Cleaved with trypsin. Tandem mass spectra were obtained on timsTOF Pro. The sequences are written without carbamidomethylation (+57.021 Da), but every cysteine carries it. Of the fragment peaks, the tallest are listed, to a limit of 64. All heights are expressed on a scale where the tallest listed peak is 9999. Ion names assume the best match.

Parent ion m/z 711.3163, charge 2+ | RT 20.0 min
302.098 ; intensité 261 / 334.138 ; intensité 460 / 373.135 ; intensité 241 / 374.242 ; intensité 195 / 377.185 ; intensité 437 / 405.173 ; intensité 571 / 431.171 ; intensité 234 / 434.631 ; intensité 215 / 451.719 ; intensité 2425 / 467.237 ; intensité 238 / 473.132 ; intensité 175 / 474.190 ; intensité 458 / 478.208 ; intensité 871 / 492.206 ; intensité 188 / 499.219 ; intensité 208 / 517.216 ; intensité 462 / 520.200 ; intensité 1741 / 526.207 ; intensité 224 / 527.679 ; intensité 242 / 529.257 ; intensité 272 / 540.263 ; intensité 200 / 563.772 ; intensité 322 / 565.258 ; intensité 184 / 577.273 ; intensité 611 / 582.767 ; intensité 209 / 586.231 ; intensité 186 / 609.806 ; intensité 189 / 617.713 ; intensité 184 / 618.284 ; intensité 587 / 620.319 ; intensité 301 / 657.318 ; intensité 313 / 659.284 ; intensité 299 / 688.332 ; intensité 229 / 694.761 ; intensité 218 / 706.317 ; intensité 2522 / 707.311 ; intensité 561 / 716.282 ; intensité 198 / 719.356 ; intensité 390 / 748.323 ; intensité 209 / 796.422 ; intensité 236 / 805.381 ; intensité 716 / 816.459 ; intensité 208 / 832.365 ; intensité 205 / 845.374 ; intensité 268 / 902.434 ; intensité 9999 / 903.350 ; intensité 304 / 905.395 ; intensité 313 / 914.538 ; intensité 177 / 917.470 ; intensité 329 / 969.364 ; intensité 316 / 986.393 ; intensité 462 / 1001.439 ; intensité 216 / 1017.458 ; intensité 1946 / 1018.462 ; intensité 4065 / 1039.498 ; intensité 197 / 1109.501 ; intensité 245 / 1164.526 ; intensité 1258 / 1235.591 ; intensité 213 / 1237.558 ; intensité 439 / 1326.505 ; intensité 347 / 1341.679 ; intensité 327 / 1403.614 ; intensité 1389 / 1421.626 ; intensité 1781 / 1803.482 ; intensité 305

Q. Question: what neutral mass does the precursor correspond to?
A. It comes to 1420.618 Da, via (m/z − 1.00728) × 2.

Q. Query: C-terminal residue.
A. It is arginine (R).

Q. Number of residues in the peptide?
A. 13 residues long.

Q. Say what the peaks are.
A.
| m/z | ion |
|---|---|
| 334.138 | internal-AFD |
| 405.173 | b4 |
| 451.719 | y8++ |
| 478.208 | y4 |
| 492.206 | a5 |
| 520.200 | b5 |
| 540.263 | internal-PVEVD |
| 577.273 | y5 |
| 582.767 | y10++ |
| 618.284 | y11++ |
| 706.317 | y6 |
| 805.381 | y7 |
| 902.434 | y8 |
| 1017.458 | y9 |
| 1164.526 | y10 |
| 1421.626 | prec |

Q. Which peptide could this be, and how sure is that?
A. {"GEAFDPVEVDMGR": "99%"}